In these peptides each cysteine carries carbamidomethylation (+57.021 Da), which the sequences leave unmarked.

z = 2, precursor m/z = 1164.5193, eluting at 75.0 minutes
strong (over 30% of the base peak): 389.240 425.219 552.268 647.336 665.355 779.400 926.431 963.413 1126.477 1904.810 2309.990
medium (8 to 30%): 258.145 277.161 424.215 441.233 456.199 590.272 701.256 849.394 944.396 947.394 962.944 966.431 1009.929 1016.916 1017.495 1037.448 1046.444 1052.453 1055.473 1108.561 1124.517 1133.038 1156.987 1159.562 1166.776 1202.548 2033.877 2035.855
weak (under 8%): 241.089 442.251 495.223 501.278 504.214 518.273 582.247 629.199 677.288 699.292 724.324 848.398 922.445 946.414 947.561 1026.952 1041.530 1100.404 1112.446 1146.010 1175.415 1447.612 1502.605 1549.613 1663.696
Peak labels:
258.145	y2-H2O
389.240	y3
424.215	b4
518.273	y4
552.268	b5
647.336	b6-H2O
665.355	b6
779.400	b7
848.398	y7
926.431	b8
944.396	y15-NH3++
946.414	y8-NH3
963.413	y8
1016.916	y16++
1037.448	b9-H2O
1052.453	y17++
1055.473	b9
1126.477	y9
1202.548	b10
1549.613	y12
1663.696	y13
1904.810	y15
2035.855	b17-NH3
Possible identities:
1. [Gln->pyro-Glu]-QLAQQLNM[Oxidation]EFYDSDQEIEK	99%
Mods: cyclisation to pyroglutamate on the N-terminus and oxidation on M8
Theoretical neutral mass: 2327.0264 Da
Matched intensity: 59%
Cleavages seen: 13 of 18
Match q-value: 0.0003
Source protein: Shikimate kinase 1 (aroK, P0A6D9)

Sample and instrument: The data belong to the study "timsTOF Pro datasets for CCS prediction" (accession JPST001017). The biological material was derived from Escherichia coli. Experimental condition: run type: fraction series; extract: tryptic digest, SCX StageTip fractionation; fraction: SCX fraction 1. Digest: trypsin. Measured on timsTOF Pro.